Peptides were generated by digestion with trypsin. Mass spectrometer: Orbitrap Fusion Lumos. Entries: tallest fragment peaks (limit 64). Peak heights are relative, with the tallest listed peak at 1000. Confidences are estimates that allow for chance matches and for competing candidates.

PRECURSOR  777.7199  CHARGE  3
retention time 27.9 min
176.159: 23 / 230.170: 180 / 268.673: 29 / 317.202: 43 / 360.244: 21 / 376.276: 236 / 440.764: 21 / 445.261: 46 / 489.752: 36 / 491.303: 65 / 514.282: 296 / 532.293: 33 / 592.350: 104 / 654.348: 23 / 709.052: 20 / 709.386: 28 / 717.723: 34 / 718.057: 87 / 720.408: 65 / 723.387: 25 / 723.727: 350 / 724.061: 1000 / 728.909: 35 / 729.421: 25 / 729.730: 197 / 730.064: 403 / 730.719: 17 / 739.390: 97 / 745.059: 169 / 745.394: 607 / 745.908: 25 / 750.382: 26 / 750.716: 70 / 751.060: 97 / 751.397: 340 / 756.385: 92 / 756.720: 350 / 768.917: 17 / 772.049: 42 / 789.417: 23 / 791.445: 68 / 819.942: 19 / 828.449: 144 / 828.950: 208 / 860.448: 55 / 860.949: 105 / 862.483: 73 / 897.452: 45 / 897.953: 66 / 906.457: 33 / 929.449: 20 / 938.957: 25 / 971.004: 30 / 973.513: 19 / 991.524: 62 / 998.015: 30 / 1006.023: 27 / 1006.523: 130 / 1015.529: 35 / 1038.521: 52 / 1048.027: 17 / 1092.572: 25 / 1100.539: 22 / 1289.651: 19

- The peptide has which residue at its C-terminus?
  Lysine (K)

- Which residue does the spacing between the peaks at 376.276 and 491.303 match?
  Peak-to-peak difference 115.027; matches aspartate (D), residue mass 115.027.

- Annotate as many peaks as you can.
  [(376.276, "y1 +K(tmt)"), (491.303, "y2 +D"), (592.350, "y3 +T"), (720.408, "y4 +Q"), (791.445, "y5 +A"), (862.483, "y6 +A"), (991.524, "y7 +E"), (1092.572, "y8 +T"), (860.448, "y14++"), (317.202, "b1 +(tmt)-S"), (445.261, "b2 +Q"), (489.752, "b6++"), (973.513, "y7-H2O"), (1289.651, "y11-CH4SO"), (828.449, "y14-CH4SO++"), (514.282, "b3-H3PO4"), (440.764, "b6-H3PO4++"), (929.449, "b16-H3PO4++"), (745.059, "p-H3PO4+++"), (756.385, "p-CH4SO+++"), (772.049, "p-NH3+++"), (230.170, "whole tag"), (828.950, "y14-CH4SO++ isotope"), (860.949, "y14++ isotope")]

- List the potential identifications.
  (tmt)-SQS(ph)PLRGGM(ox)TEAAQTDK(tmt) 0.99

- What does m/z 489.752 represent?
  The peak at m/z 489.752 comes from b6++, that is, the first 6 residues (SQSPLR), charge 2+.